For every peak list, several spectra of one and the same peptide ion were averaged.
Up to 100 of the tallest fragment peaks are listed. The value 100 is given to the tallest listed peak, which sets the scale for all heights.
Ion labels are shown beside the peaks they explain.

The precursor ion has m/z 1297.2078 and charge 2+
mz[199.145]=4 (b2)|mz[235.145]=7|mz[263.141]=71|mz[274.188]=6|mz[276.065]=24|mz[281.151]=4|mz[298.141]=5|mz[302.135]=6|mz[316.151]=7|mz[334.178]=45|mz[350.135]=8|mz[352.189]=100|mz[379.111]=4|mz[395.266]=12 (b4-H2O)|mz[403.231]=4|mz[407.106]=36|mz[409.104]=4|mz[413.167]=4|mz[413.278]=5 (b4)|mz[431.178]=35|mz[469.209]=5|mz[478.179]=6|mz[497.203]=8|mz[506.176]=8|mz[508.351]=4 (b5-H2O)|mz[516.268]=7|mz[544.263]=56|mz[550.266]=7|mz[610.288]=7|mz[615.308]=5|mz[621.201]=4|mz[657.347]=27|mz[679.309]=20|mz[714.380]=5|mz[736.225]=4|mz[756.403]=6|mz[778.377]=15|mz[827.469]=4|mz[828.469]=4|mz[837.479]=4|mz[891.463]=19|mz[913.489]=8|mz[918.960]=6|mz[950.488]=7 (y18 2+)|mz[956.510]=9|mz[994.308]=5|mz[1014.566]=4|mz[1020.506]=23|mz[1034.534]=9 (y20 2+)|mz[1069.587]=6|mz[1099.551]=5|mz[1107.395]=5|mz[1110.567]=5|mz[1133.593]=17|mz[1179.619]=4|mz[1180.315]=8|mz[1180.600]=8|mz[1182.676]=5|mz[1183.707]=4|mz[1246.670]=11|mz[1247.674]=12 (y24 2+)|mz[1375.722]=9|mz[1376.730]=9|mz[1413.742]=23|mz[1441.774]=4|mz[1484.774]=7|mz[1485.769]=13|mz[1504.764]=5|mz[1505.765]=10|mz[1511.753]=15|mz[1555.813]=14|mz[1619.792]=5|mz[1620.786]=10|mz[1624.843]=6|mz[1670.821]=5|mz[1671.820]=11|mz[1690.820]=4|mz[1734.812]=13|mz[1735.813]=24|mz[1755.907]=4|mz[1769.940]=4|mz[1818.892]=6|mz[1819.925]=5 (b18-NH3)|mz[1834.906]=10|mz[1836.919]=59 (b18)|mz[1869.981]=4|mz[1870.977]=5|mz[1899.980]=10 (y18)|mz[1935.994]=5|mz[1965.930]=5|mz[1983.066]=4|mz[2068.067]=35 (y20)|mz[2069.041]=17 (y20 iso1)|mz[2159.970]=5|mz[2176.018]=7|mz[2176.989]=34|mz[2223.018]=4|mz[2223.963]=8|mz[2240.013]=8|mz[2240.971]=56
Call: VVLTIPAPADANSEEVTEILLTAAR [highly likely]
Calculated monoisotopic mass: 2592.4010 Da | Intensity explained: 14% | Backbone bonds with an ion: 6 of 24 | Source protein: Miniconductance mechanosensitive channel MscM (mscM, P39285) | Protein's organism: Escherichia coli | Order not shown by the fragments: L3-T4, P6-A7, P8-E18, I19-R25

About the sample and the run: Taxonomy: Escherichia coli. Fragment ions were generated by HCD.